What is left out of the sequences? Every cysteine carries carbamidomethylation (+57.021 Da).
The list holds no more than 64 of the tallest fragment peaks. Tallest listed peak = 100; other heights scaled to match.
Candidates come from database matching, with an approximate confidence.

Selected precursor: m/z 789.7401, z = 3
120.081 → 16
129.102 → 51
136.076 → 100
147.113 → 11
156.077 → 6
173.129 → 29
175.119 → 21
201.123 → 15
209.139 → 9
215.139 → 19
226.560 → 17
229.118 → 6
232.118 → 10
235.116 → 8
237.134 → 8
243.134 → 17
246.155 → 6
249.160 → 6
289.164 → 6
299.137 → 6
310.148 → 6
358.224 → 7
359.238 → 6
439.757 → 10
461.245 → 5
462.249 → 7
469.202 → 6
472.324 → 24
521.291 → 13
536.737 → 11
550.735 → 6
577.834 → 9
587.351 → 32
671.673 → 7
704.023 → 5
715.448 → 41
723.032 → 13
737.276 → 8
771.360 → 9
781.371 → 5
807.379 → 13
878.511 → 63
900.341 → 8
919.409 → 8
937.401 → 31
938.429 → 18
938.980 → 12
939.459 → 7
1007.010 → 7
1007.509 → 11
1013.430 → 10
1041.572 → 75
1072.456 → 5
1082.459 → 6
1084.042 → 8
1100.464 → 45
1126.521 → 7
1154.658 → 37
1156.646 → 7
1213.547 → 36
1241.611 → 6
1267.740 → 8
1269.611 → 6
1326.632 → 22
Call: TVGPHSQDDYLLYYKDLLAR
Match confidence: 0.99
Runners-up: none found
Formula: C108H163N27O33 | Calculated mass: 2366.1907 Da | Error: +3.3 ppm | Cleavages seen: 14 of 19 | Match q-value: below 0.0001 | Species: Fervidobacterium pennivorans | Precursor neutral mass: 2366.198 Da | Residues the ladder does not order: T1-V2, H5-D9
Ion assignments: 175.12: y1 +R | 246.16: y2 +A | 359.24: y3 +L | 472.32: y4 +L | 587.35: y5 +D | 715.45: y6 +K | 358.22: y6(2+) | 878.51: y7 +Y | 439.76: y7(2+) | 1041.57: y8 +Y | 521.29: y8(2+) | 1154.66: y9 +L | 577.83: y9(2+) | 1267.74: y10 +L | 1007.01: y16(2+) | 704.02: y17(3+) +P | 1084.04: y18(2+) +G | 723.03: y18(3+) | 201.12: b2 +TV | 937.40: b9 | 469.20: b9(2+) | 1100.46: b10 +Y | 550.74: b10(2+) | 1213.55: b11 +L | 1326.63: b12 +L | 1082.46: b10-H2O | 173.13: a2 | 229.12: int(DL) | 235.12: int(PH) | 136.08: Imm-Y | 1007.51: y16(2+) M+1

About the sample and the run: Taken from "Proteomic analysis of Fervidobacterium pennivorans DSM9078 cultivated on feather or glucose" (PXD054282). Taxon: Fervidobacterium pennivorans DSM 9078. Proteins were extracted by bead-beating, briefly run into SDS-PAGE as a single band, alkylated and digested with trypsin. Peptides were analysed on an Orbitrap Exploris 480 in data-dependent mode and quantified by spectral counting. The digest was prepared with trypsin. Measurements were performed with Orbitrap Exploris 480 as the instrument.